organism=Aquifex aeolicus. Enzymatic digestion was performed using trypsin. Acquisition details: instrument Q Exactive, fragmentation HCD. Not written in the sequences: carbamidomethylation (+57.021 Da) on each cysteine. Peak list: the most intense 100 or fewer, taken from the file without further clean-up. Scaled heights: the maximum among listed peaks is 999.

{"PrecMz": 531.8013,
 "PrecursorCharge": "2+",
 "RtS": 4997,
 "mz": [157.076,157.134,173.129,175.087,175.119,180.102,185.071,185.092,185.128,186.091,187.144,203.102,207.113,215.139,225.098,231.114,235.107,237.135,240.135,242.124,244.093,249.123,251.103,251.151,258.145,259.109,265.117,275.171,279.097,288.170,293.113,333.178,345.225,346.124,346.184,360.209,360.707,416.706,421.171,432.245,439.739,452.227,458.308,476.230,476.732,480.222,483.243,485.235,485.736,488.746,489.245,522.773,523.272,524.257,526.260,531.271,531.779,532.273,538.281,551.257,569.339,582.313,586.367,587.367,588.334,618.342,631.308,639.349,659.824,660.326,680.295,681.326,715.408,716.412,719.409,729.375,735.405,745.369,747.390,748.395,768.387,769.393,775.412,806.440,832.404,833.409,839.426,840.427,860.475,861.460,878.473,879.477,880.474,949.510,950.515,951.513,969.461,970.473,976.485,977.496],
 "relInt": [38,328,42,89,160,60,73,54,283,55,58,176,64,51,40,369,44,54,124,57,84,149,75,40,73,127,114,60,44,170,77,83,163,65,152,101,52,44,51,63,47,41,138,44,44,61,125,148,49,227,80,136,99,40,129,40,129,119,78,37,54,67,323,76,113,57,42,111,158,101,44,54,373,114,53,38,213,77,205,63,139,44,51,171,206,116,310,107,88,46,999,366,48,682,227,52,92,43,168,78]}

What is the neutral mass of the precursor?
The calculation (m/z − 1.00728) × 2 returns 1061.588 Da.

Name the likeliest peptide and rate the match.
IAYEQLGIR, firm

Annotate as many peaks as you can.
157.134 [a2], 175.119 [y1], 185.128 [b2], 345.225 [y3], 421.171 [int YEQ], 439.739 [y7²⁺], 458.308 [y4], 569.339 [y5-NH3], 586.367 [y5], 587.367 [y5 isotope], 715.408 [y6], 716.412 [y6 isotope], 878.473 [y7], 879.477 [y7 isotope], 880.474 [y7 2nd isotope], 949.510 [y8], 950.515 [y8 isotope], 951.513 [y8 2nd isotope]
Likely also present: EFGGEVHAEISYTR (3+, m/z 532.26): 526.260 [y4], 639.349 [y5], 768.387 [y6], 839.426 [y7], 976.485 [y8]